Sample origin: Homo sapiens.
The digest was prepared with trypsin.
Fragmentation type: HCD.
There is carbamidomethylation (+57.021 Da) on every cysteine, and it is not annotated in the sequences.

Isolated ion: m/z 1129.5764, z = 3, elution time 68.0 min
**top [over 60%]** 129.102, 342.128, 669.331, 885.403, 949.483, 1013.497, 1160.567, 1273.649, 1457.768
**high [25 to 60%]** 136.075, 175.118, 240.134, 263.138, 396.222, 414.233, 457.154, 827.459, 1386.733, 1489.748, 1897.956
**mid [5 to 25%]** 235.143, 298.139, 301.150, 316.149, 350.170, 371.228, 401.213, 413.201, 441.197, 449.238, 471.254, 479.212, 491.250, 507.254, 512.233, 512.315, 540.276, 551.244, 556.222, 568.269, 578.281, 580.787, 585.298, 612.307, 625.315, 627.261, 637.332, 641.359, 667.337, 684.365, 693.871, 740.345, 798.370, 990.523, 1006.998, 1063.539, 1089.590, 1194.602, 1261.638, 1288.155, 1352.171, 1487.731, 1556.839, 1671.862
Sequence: [+43.0058]-EKLGNVESVYVIDPEDVALLFKSEGPNPER (almost certain)
Matched intensity: 82%
Cleavages seen: 22 of 29
Neutral mass: 3385.707 Da
Peak labels:
imm Y 136.075
y1 175.118
int VY-28 235.143
int VY 263.138
int VES-18 298.139
b2 301.150
int VES 316.149
int DPE 342.128
int SVY 350.170
b3-18 396.222
y3 401.213
b3 414.233
int PEDV 441.197
int SVYV 449.238
int DPED 457.154
b4 471.254
int ESVY 479.212
b9-18^2+ 491.250
y9^2+ 507.254
int PEDVA 512.233
b5-17 568.269
y10^2+ 580.787
b5 585.298
y5 612.307
int PEDVAL 625.315
y11^2+ 637.332
b6-17 667.337
y6 669.331
b6 684.365
y12^2+ 693.871
y7 798.370
y8 885.403
y17^2+ 949.483
y18^2+ 1006.998
y9 1013.497
y19^2+ 1063.539
y10 1160.567
y21^2+ 1194.602
b11 1261.638
y11 1273.649
y24^2+ 1352.171
y12 1386.733
y13 1457.768
b13 1489.748
y14 1556.839
y15 1671.862
y17 1897.956